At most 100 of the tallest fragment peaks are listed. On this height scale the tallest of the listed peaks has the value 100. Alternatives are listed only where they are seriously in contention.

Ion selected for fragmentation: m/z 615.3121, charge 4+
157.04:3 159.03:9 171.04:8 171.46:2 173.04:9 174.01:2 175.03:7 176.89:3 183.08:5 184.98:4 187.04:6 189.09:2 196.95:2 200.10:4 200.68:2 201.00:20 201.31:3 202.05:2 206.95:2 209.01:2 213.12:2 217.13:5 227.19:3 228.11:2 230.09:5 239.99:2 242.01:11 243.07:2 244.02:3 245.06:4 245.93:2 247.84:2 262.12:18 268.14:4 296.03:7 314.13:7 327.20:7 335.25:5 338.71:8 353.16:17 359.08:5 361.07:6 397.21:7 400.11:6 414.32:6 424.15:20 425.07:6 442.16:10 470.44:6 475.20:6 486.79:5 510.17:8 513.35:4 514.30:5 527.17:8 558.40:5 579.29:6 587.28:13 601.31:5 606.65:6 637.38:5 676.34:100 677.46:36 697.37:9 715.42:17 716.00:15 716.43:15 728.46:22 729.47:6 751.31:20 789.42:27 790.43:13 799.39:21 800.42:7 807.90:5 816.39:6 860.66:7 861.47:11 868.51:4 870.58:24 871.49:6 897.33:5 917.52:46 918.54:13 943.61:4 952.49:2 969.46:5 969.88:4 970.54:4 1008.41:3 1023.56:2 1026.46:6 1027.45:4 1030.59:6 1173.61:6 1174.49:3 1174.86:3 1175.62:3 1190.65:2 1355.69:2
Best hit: QTSPPFGLEAGTVFELKEEGH[Carbamidomethyl]K (30%) / QTSPPFGLEAGTVFELKEEGHK[Carbamidomethyl] (15%) / QTSPPFGLEAGTVFELK[Carbamidomethyl]EEGHK (10%) / QTSPPFGLEAGTVFELKEE[Carbamidomethyl]GHK (10%)
Precursor neutral mass: 2457.219 Da
Fragment matches (first sequence): 676.34 is y18-H2O 3+ | 751.31 is y13 2+ | 715.42 is b7 | 716.00 is y12 2+ | 587.28 is y9 2+ | 697.37 is b7-H2O | 159.03 is b3 2+ | 510.17 is y4-NH3 | 527.17 is y4 | 397.21 is b4-NH3 | 414.32 is b4 | 1173.61 is y9 | 1026.46 is y8 | 897.33 is y7 | 230.09 is b2 | 1027.45 is y8 13C | 1174.49 is y9 13C | 213.12 is b2-NH3

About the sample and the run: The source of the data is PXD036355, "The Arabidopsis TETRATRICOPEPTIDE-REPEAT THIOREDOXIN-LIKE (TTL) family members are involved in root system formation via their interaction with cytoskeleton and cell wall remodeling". Sample source (organism): Arabidopsis thaliana. The sample: material: seedlings (2-week-old); extract: anti-GFP immunoprecipitate. Enzyme used for proteolysis: trypsin. The mass spectrometer used for acquisition was Orbitrap Fusion. Expect fragment mass errors of up to 0.5 m/z.